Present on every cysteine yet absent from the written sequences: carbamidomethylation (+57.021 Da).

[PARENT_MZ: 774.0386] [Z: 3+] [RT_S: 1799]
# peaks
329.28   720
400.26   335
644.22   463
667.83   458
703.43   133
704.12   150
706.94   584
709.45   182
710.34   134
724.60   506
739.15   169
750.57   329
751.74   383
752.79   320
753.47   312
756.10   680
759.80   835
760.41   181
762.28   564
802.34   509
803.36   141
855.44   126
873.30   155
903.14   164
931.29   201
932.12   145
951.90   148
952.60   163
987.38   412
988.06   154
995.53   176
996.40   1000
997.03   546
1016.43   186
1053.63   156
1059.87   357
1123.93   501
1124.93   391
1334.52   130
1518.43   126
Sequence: AIGAGADTVM[Oxidation]LGNM[Oxidation]LAGTDEAPGR 0.90
Mods: oxidation on M10 and oxidation on M14 | Chemical formula: C94H158N28O36S2 | Calculated monoisotopic mass: 2319.0835 Da | Mass error: +4.5 ppm | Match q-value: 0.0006 | Species: Trypanosoma brucei | Stretches of unproven order: A1-V9, G12-M14, G17-T18, D19-E20, P22-R24
Explained peaks:
329.28	y3 +PGR
400.26	y4 +A
644.22	y6 +DE
802.34	y8 +GT
873.30	y9 +A
709.45	y14^2+
756.10	b9
903.14	b10 +M[Oxidation]
1016.43	b11 +L
1334.52	b14 +GNM[Oxidation]
667.83	b14^2+
724.60	b15^2+ +L
759.80	b16^2+ +A
996.40	b21^2+
855.44	y9-H2O
931.29	y18-H2O^2+
995.53	y20-H2O^2+
951.90	b20-H2O^2+
987.38	b21-H2O^2+
803.36	y8 M+1

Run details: The sample was obtained from Trypanosoma brucei. Experimental condition: material: cell lysate; treatment: affinity pull-down with TbUMSBP2 bait; extract: high-salt eluate, SDS-PAGE gel band, tryptic digest. Digestion of the proteins employed trypsin. Note that the data were acquired on LTQ Orbitrap with CID fragmentation. Fragment tolerance: 0.5 m/z.